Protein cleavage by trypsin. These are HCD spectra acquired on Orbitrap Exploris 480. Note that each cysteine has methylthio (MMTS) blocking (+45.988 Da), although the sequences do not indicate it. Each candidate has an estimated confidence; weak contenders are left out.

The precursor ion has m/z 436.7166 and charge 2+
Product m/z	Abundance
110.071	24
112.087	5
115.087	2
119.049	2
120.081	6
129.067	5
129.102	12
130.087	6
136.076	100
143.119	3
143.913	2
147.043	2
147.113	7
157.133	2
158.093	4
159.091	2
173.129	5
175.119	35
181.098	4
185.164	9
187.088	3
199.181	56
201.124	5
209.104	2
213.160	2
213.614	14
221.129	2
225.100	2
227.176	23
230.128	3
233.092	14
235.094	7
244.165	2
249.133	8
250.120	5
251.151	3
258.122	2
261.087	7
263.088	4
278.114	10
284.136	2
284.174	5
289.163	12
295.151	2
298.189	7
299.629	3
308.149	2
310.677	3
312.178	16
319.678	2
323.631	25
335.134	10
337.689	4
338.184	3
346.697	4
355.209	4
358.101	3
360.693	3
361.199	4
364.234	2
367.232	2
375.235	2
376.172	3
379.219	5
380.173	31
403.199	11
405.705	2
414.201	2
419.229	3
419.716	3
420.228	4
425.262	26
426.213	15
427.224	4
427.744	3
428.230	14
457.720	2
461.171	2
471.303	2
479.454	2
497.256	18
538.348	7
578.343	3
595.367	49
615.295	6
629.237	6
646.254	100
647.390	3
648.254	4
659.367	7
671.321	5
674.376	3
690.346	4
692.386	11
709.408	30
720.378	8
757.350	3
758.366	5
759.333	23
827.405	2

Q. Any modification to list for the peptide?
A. None.

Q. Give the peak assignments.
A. 175.119 = y1 +R, 289.163 = y3 +GG, 213.614 = y4 2+ +H, 497.256 = y5 +A, 249.133 = y5 2+, 646.254 = y6 +C, 323.631 = y6 2+, 759.333 = y7 +L, 380.173 = y7 2+, 227.176 = b2 +IL, 376.172 = b3 +C, 158.093 = y1-NH3, 199.181 = a2, 209.104 = internal-AH, 235.094 = internal-LC-CO, 263.088 = internal-LC, 358.101 = internal-CAH, 110.071 = imm H, 112.087 = imm R-NH3

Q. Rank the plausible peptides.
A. ILCAHGGR (confidence 0.99)
Likely interfering peptide: YNGLIHR [z=2] - 278.114 = b2, 312.178 = y2, 335.134 = b3, 425.262 = y3, 538.348 = y4, 595.367 = y5, 709.408 = y6